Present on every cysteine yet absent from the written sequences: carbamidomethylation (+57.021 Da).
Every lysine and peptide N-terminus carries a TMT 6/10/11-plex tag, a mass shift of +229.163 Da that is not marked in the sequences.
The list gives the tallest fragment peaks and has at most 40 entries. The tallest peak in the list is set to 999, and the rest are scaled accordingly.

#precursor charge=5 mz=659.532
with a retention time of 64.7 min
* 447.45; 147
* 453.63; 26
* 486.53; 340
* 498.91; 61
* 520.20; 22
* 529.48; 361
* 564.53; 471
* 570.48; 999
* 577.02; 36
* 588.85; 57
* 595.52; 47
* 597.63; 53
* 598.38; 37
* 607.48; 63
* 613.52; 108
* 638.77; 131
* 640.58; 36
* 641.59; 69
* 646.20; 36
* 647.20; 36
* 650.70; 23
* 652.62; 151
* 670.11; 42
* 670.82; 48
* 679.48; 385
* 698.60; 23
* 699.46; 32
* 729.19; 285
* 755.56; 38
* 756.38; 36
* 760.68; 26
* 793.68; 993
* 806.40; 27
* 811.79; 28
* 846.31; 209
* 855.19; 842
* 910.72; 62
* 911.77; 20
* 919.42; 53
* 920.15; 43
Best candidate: HQPQEFPTYVEPTNDEICEAFRK
P(correct): 0.99
Chemical formula: C141[13C]8H223N35[15N]2O45S | Calculated monoisotopic mass: 3292.6229 Da | Explained intensity: 67% | Protein: Vitamin D-binding protein (GC, Q3MHN5) | Taxon: Bos taurus | Observed mass: 3292.624 Da | Order taken from the database: H1-V10, T13-A20, F21-K23
Matched peaks:
- 570.48: y12³⁺
- 793.68: b11²⁺
- 855.19: y12²⁺
- 564.53: a3 or y12-H2O³⁺
- 679.48: y3
- 729.19: b10²⁺
- 846.31: y12-H2O²⁺ or y12-NH3²⁺
- 613.52: y13³⁺
- 919.42: y13²⁺
- 806.40: y11²⁺

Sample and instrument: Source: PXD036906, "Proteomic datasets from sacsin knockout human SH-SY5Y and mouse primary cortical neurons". Sample origin: Mus musculus. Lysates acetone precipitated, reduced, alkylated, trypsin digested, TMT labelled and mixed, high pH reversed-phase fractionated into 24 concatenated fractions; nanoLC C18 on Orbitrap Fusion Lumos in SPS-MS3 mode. Protease for the digest: trypsin. Fragment ions were generated by CID. Fragment masses are of low resolution, good to about 0.5 m/z.